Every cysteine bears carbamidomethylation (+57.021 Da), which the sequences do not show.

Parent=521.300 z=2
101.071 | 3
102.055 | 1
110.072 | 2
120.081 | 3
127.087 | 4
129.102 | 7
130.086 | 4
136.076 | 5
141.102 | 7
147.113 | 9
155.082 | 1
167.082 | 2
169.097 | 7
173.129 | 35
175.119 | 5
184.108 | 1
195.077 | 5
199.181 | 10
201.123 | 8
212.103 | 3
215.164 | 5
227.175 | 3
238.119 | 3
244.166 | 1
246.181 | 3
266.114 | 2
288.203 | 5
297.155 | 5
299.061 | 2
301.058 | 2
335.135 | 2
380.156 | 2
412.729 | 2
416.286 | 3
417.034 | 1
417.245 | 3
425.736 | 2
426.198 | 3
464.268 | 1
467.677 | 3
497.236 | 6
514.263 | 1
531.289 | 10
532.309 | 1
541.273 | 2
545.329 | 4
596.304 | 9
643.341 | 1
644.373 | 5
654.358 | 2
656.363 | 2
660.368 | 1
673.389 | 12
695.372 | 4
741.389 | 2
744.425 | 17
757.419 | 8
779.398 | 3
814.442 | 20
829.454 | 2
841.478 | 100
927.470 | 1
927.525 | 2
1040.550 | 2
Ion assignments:
* 147.11 = y1
* 246.18 = y2
* 416.29 = y4
* 545.33 = y5
* 673.39 = y6
* 744.43 = y7
* 841.48 = y8
* 201.12 = b2
* 129.10 = y1-H2O
* 130.09 = y1-NH3
* 656.36 = y6-NH3
* 412.73 = y8-NH3^2
* 779.40 = b8-NH3
* 173.13 = a2
* 141.10 = internal-PA-CO
* 169.10 = internal-PA
* 297.16 = internal-PAQ
* 426.20 = internal-PAQE
* 497.24 = internal-PAQEA
* 596.30 = internal-PAQEAV
* 101.07 = Q immonium
* 102.06 = E immonium
Call: SLPAQEAVVK - secure
Mods: none | Molecular formula: C46H80N12O15 | Monoisotopic mass: 1040.5866 Da | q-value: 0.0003 | Protein: Copper-transporting ATPase 2 (ATP7B, P35670) | Protein positions: 137-146 | Organism: Homo sapiens | Neutral mass: 1040.585 Da

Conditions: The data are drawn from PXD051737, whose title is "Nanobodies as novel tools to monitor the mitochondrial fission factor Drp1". Sampled organism(s): Homo sapiens. Sample details: strain: HEK293; material: cell lysate pull-down (bound fraction); extract: nanotrap immunoprecipitation. Enzyme used for proteolysis: trypsin. The instrument used was Q Exactive HF. Fragments with a clear isotope pattern were recalculated as singly charged ions.